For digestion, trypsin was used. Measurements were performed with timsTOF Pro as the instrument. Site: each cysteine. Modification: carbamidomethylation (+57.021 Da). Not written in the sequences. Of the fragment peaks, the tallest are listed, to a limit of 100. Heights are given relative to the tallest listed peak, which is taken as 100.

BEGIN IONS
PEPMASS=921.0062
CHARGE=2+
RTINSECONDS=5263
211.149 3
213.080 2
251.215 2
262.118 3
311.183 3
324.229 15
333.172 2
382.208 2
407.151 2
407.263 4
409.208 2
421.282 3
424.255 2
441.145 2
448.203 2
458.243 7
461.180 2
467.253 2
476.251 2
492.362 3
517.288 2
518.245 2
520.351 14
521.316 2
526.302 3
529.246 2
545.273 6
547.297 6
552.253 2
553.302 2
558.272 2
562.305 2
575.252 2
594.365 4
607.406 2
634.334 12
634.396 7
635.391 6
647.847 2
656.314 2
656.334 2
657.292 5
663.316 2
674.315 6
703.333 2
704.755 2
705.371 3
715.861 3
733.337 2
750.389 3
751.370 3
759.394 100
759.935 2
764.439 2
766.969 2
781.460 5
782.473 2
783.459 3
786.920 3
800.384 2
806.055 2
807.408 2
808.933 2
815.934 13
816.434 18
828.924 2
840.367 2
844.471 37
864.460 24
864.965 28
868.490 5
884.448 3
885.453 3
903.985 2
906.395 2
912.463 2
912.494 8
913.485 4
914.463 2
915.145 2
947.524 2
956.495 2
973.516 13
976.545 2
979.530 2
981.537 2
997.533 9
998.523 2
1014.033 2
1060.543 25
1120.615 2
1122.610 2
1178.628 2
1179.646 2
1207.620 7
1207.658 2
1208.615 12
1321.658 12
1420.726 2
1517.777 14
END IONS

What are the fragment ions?
internal NF 262.12
b3 324.23
internal PIPV 407.26
b4 421.28
internal IPVN 424.26
internal PVNF 458.24
b5 520.35
internal PVNFS 545.27
y4 547.30
y5 634.33
b6 634.40
internal PVNFSE 674.32
y13-18^2+ 750.39
y13^2+ 759.39
b7-17 764.44
b7 781.46
y14^2+ 815.93
y14^2+ iso1 816.43
y7 844.47
y15^2+ 864.46
y15^2+ iso1 864.97
b8 868.49
precursor-17^2+ 912.49
y8-17 956.50
y8 973.52
b9-18 979.53
b9 997.53
y9 1060.54
y10 1207.62
b11 1207.66
y11 1321.66
y12 1420.73
y13 1517.78

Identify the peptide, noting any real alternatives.
IPIPVNFSEPISMLQR
Posterior probability: 0.99

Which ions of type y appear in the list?
y4, y5, y7, y8, y9, y10, y11, y12, y13, y14 and y15.

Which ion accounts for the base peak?
Peak at m/z 759.394, assigned y13^2+: the last 13 residues (PVNFSEPISMLQR), charge 2+.

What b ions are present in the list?
b3, b4, b5, b6, b7, b8, b9 and b11.

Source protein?
PH domain-containing protein (EDS130_LOCUS26678, A0A814Y949, Adineta ricciae), residues 558 to 573; it is shared, with other genes numbering 9.